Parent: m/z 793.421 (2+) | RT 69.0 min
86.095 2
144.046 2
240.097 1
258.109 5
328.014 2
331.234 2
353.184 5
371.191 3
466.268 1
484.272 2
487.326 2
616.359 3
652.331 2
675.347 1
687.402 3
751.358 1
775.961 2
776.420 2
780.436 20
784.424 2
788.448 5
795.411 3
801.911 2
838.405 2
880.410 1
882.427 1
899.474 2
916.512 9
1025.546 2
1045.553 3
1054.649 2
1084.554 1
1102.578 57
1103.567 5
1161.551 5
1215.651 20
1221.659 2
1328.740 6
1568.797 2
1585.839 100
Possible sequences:
* EQLLGEQTAEGVLAK (confidence 0.99)
Monoisotopic mass: 1584.8359 Da
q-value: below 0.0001
Peak labels:
1585.839 → p
1102.578 → y11
1215.651 → y12
916.512 → y9
1328.740 → y13
788.448 → y8
353.184 → b3-H2O
258.109 → b2
371.191 → b3
1045.553 → y10
616.359 → y6
687.402 → y7
652.331 → b6-H2O
784.424 → p-H2O++
487.326 → y5
331.234 → y3
899.474 → y9-NH3
86.095 → L/I immonium
484.272 → b4
466.268 → b4-H2O
882.427 → b8-NH3
1084.554 → y11-H2O
240.097 → b2-H2O

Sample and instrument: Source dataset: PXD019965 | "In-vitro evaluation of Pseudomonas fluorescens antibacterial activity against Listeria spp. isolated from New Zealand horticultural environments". Species of origin: Pseudomonas fluorescens. The digest was prepared with trypsin. Measurements were performed with TripleTOF 6600 as the instrument.